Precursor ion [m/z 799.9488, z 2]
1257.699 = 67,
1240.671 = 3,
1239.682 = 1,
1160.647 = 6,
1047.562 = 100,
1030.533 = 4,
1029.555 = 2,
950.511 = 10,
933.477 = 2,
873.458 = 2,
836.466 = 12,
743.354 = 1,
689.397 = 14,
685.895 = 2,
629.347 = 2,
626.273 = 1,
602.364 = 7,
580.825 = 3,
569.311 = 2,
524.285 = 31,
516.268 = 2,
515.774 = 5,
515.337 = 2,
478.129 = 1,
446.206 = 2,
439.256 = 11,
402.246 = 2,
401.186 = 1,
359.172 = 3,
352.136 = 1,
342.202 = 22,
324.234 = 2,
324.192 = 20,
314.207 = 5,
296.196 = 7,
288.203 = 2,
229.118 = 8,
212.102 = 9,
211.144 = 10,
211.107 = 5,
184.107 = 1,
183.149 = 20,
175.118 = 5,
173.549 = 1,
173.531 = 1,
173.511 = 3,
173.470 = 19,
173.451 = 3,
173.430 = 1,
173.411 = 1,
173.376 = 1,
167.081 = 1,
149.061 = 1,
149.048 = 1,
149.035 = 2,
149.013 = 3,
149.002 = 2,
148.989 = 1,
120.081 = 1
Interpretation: (fo)-ISLPLPNFSSLNLR
P(correct): 75%
Alternative assignments: IS(fo)LPLPNFSSLNLR, 10%
Species: Homo sapiens
Measured neutral mass: 1597.883 Da
Ions assigned for the first candidate: 175.118 y1, 288.203 y2, 402.246 y3, 515.337 y4, 602.364 y5, 689.397 y6, 836.466 y7, 950.511 y8, 1047.562 y9, 524.285 y9^2+, 1160.647 y10, 580.825 y10^2+, 1257.699 y11, 629.347 y11^2+, 685.895 y12^2+, 229.118 b2, 342.202 b3, 439.256 b4, 933.477 y8-NH3, 1029.555 y9-H2O, 1030.533 y9-NH3, 515.774 y9-NH3^2+, 1239.682 y11-H2O, 1240.671 y11-NH3, 211.107 b2-H2O, 324.192 b3-H2O, 314.207 a3, 183.149 LP-CO internal, 184.107 PN-CO internal, 211.144 LP internal, 212.102 PN internal, 359.172 PNF internal, 446.206 PNFS internal, 569.311 PLPNF internal, 120.081 imm(F)

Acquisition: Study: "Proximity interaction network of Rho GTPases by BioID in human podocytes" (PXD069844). The sample was prepared from Homo sapiens. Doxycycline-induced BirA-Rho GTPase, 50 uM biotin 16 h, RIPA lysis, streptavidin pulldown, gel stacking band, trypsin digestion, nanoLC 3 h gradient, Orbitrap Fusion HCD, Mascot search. Sample conditions: material: immortalized podocytes, streptavidin pulldown. Proteolytic enzyme: trypsin. Instrument for these spectra: Orbitrap Fusion.